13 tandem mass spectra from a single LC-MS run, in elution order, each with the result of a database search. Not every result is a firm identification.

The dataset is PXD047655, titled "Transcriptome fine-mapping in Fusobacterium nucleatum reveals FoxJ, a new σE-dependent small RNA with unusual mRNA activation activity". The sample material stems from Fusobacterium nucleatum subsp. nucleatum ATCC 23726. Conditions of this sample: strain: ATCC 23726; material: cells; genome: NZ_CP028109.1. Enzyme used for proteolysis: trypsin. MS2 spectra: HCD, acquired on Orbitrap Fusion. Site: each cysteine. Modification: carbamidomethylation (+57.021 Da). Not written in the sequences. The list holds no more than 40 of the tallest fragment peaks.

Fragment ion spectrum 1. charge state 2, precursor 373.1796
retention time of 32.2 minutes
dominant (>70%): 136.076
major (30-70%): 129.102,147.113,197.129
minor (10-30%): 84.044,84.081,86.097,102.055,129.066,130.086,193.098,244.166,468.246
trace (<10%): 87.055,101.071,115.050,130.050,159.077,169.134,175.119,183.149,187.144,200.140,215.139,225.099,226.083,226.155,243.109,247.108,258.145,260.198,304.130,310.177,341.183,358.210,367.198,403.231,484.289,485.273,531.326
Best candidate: GGYTGYK (probable, 90%)
Explained intensity: 51%; Measured neutral mass: 744.345 Da
Ions assigned:
immonium Y: 136.076
y1: 147.113
y1-H2O: 129.102
immonium K-NH3: 84.081
y1-NH3: 130.086
y4: 468.246
y3: 367.198
y2: 310.177
a2: 87.055
b2: 115.050

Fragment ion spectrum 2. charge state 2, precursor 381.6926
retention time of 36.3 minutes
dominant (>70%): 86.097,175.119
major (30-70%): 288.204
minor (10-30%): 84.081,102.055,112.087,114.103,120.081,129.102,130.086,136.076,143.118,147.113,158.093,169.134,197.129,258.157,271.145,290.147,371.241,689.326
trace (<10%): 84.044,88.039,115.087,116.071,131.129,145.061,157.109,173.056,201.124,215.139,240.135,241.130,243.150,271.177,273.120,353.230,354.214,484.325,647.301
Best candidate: TLNSGDR (outside chance, 30%)
Measured neutral mass: 761.371 Da
Ions assigned:
immonium L/I: 86.097
y1: 175.119
y1-NH3: 158.093
b2-H2O: 197.129
y2: 290.147
immonium R-NH3: 112.087
b2: 215.139
immonium D: 88.039
y2-NH3: 273.120
y1-H2O: 157.109

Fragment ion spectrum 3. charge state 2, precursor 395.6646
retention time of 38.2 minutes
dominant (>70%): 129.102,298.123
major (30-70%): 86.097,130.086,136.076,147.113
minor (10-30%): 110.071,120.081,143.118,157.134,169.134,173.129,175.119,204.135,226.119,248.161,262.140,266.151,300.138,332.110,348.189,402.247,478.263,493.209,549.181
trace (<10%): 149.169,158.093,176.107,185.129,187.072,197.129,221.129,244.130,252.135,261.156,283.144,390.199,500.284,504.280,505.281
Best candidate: unknown
Measured neutral mass: 789.315 Da

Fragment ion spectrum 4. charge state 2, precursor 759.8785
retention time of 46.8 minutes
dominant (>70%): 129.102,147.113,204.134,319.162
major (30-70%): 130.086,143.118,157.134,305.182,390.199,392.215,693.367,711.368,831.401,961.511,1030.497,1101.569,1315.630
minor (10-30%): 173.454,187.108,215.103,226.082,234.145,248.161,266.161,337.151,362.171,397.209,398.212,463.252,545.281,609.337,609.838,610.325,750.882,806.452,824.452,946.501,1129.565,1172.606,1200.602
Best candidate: ENTDLELEYHKK (uncertain, 40%) / KHMVNDIGFSENK (outside chance, 15%)
Another sequence also explains some of the peaks.
Measured neutral mass: 1517.742 Da
Ions assigned, taking the likeliest candidate:
y1-H2O: 129.102
y1: 147.113
y1-NH3: 130.086
b2-H2O: 226.082
y7: 946.501
precursor-H2O 2+: 750.882

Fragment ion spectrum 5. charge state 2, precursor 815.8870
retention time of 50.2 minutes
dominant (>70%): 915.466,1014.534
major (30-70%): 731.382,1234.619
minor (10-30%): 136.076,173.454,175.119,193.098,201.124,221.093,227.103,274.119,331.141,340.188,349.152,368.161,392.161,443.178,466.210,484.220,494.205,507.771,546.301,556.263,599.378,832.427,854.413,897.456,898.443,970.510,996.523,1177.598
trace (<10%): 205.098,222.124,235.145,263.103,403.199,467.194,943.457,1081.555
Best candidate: no reliable match
Measured neutral mass: 1629.759 Da

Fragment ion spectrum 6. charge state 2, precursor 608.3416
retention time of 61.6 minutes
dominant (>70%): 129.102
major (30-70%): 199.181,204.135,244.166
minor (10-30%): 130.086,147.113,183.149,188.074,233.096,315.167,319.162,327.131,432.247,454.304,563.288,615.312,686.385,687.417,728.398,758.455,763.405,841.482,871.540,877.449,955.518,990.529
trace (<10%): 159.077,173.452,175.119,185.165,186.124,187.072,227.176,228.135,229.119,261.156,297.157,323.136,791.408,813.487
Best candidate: SRIEEILNNK (probable, 85%)
Explained intensity: 33%; Species: Fusobacterium nucleatum; Measured neutral mass: 1214.669 Da
Ions assigned:
y1-H2O: 129.102
b5: 615.312
y1: 147.113
b8: 955.518
b6: 728.398
b7: 841.482
y1-NH3: 130.086
y2: 261.156
a7: 813.487

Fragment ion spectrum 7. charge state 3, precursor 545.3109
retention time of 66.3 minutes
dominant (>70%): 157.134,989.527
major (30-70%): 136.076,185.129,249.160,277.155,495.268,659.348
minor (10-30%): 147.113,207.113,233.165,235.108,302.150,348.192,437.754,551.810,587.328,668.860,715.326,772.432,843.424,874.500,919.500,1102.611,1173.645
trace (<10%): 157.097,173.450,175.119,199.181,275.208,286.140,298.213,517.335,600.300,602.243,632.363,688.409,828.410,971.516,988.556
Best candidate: no confident match
Measured neutral mass: 1632.911 Da

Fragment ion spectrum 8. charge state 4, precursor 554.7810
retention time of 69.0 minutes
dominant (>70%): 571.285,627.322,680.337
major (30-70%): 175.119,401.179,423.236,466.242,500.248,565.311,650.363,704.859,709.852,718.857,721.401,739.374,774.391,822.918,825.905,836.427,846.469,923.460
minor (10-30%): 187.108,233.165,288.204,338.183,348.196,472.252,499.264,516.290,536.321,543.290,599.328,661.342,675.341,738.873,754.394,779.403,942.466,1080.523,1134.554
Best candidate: unknown
Measured neutral mass: 2215.095 Da
Several fragments fit a peptide of similar m/z: DREVAPAWRPNGSVDVQYR [z=4] - y1 175.119, y2 338.183, b3 401.179, y3 466.242, b4 500.248, y4 565.311, b5 571.285, y5 680.337, b7 739.374, y6 779.403, y8 923.460, y10 1134.554

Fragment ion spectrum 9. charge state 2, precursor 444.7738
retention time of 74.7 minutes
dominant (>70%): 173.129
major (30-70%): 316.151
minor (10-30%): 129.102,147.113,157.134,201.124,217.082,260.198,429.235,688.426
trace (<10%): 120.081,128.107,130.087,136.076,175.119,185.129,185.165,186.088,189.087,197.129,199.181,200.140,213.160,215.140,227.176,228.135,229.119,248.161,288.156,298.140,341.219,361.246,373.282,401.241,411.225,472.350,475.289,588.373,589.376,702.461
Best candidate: SLSEVLLK (probable, 95%)
Explained intensity: 74%; Species: Fusobacterium nucleatum; Measured neutral mass: 887.533 Da
Ions assigned:
a2: 173.129
int. SEV: 316.151
int. SE: 217.082
y1: 147.113
y2: 260.198
y6: 688.426
int. LSEV: 429.235
b2: 201.124
y1-H2O: 129.102
y3: 373.282
int. LL-CO: 199.181
y1-NH3: 130.087
int. LL: 227.176
y4: 472.350
int. VL: 213.160
int. SE-CO: 189.087
int. EV: 229.119
int. SEV-H2O: 298.140
b3: 288.156
int. VL-CO: 185.165

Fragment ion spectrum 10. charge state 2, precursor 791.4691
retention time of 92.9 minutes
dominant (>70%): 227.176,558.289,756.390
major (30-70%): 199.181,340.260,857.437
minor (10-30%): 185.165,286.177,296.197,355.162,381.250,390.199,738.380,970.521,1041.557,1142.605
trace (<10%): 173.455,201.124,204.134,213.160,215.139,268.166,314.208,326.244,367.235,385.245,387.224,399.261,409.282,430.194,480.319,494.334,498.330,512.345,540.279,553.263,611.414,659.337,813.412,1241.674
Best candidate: unknown
Measured neutral mass: 1580.924 Da

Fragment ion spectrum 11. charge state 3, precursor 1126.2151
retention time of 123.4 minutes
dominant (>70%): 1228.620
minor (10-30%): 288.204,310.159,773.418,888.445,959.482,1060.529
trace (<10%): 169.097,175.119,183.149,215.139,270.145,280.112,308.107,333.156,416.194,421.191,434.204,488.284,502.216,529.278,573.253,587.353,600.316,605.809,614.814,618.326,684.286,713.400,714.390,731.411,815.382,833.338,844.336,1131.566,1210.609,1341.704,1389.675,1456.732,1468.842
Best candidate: no peptide assigned
Measured neutral mass: 3375.623 Da

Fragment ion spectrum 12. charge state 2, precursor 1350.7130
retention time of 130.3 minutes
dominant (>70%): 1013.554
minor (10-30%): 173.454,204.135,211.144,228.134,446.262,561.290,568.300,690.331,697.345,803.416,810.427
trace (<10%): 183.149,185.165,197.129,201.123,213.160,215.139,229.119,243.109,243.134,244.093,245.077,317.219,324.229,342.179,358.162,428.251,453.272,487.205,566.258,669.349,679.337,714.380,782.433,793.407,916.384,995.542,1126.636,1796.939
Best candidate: unidentified
Measured neutral mass: 2699.411 Da

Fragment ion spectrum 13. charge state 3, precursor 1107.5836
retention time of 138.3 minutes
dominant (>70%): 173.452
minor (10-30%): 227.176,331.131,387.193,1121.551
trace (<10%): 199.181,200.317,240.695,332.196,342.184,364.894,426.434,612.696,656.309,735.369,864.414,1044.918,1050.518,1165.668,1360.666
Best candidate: not identified
Measured neutral mass: 3319.729 Da